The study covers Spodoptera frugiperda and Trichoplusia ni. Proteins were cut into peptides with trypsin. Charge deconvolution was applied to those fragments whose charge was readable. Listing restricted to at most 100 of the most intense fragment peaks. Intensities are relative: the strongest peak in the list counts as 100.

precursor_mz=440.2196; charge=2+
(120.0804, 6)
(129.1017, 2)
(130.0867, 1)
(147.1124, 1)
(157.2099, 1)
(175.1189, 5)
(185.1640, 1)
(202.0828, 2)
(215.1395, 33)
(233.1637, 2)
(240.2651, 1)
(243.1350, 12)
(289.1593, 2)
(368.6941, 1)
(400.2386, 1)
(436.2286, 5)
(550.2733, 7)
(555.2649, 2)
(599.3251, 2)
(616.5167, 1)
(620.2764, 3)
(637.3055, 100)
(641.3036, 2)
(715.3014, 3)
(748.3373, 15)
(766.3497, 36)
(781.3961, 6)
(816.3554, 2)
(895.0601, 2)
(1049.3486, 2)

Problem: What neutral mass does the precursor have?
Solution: 878.425 Da, calculated as (m/z − 1.00728) × 2.

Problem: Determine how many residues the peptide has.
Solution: Number of residues: 7.

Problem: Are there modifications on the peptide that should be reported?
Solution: Nope.

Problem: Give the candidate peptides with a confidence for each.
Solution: LESNFNR [very strong]

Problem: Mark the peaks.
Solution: 120.0804 is imm F, 175.1189 is y1, 202.0828 is int(SN), 215.1395 is a2, 243.1350 is b2, 289.1593 is y2, 436.2286 is y3, 550.2733 is y4, 620.2764 is y5-NH3, 637.3055 is y5, 748.3373 is y6-H2O, 766.3497 is y6

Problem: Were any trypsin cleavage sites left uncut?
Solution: No site was missed.

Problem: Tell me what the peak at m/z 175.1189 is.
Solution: m/z 175.1189 is assigned as y1, that is, the last residue (R), charge 1+.

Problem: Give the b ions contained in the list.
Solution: b2.